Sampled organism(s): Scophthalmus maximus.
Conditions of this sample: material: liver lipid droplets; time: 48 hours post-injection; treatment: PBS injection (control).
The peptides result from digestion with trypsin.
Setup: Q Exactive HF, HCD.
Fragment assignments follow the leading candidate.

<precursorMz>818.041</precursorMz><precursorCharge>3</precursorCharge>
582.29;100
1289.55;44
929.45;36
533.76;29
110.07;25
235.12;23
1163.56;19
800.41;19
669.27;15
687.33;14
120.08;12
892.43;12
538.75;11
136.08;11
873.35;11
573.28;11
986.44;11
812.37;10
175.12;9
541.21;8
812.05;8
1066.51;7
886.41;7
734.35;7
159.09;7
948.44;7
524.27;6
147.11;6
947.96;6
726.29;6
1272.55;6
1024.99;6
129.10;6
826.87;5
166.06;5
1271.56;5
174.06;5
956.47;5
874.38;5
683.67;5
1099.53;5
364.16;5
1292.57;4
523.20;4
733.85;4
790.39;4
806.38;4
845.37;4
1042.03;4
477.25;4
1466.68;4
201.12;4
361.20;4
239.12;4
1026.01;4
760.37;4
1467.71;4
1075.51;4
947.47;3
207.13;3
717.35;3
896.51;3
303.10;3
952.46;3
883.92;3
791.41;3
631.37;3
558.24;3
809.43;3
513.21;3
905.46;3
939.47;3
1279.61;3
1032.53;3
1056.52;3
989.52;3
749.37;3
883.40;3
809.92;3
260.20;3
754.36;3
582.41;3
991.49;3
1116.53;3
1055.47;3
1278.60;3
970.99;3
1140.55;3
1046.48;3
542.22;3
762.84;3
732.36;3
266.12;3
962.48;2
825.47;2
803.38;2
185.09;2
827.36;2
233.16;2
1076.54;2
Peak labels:
mz,ion
175.12,y1
361.20,y2
524.27,y3
687.33,y4
800.41,y5
929.45,y6
1066.51,y7
533.76,y7++
1163.56,y8
582.29,y8++
1278.60,y9
1466.68,y11
733.85,y11++
790.39,y12++
892.43,y14++
956.47,y15++
1024.99,y16++
1075.51,y17++
717.35,y17+++
174.06,b1
303.10,b2
541.21,b4
669.27,b5
726.29,b6
873.35,b7
986.44,b8
1289.55,b11
826.87,b14++
883.40,b15++
1046.48,b17++
573.28,y8-H2O++
883.92,y14-NH3++
947.47,y15-H2O++
523.20,b4-H2O
1055.47,b9-H2O
1272.55,b11-NH3
874.38,b15-H2O++
513.21,a4
812.37,precursor-NH3+++
201.12,int LS
207.13,int PH-CO
235.12,int PH
239.12,int TH
266.12,int HQ
364.16,int PHE
477.25,int PHEL
110.07,imm(H)
120.08,imm(F)
136.08,imm(Y)
159.09,imm(W)
734.35,y11++ iso1
947.96,y15-H2O++ iso1
1279.61,y9 iso1
Putative IDs:
  (ac)-METHQGFLSTDPHELYYWR	99%
Mods: acetylation on the N-terminus; Formula: C112H154N28O33S; Intensity explained: 76%; Backbone bonds with an ion: 17 of 18; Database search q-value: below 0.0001; From protein: Bifunctional UDP-N-acetylglucosamine 2-epimerase/N-acetylmannosamine kinase (SMAX5B_007359, A0A2U9BP59); Protein positions: 1-19; Species: Scophthalmus maximus